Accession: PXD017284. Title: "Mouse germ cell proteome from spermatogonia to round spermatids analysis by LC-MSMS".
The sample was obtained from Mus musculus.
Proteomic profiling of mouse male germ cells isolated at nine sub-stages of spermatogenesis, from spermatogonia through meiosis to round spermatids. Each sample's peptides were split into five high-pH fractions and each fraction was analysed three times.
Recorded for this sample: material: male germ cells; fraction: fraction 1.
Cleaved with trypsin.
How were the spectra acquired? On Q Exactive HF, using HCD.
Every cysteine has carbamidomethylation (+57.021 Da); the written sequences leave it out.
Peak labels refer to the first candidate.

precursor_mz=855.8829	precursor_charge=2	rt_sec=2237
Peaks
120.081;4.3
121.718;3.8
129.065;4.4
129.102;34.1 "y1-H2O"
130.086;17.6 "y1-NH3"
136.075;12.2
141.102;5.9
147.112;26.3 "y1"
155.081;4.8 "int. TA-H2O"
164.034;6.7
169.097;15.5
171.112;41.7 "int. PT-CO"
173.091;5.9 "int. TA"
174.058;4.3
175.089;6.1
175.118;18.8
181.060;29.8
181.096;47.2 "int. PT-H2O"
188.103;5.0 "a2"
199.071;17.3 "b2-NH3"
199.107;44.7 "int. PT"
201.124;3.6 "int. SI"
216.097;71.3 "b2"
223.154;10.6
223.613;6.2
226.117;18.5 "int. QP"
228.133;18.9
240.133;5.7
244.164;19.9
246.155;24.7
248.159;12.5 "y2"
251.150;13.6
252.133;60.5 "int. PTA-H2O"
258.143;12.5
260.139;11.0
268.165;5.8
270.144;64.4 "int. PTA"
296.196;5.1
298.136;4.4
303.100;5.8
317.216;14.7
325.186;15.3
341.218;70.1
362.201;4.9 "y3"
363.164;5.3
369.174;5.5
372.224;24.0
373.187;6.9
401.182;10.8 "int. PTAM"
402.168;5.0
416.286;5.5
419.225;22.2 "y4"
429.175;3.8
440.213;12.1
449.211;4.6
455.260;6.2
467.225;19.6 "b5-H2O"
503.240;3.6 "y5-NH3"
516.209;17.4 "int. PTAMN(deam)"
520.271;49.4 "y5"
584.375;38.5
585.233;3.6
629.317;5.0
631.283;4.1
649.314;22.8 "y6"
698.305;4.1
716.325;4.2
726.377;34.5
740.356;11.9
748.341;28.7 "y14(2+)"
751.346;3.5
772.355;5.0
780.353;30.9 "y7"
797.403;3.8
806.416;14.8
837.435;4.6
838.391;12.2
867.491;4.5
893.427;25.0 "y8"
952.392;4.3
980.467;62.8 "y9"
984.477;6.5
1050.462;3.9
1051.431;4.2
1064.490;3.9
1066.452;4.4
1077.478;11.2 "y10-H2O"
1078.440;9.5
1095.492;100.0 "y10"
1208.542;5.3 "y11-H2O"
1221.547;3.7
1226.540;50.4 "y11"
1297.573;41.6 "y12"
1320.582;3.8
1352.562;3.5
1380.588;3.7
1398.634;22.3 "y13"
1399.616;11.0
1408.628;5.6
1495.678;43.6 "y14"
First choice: SQPTAMN(deam)SIMETGNTK (0.99)
PTMs: deamidation on N7 | Elemental formula: C68H115N19O28S2 | Calculated monoisotopic mass: 1709.7600 Da | Explained intensity: 61% | Measured neutral mass: 1709.751 Da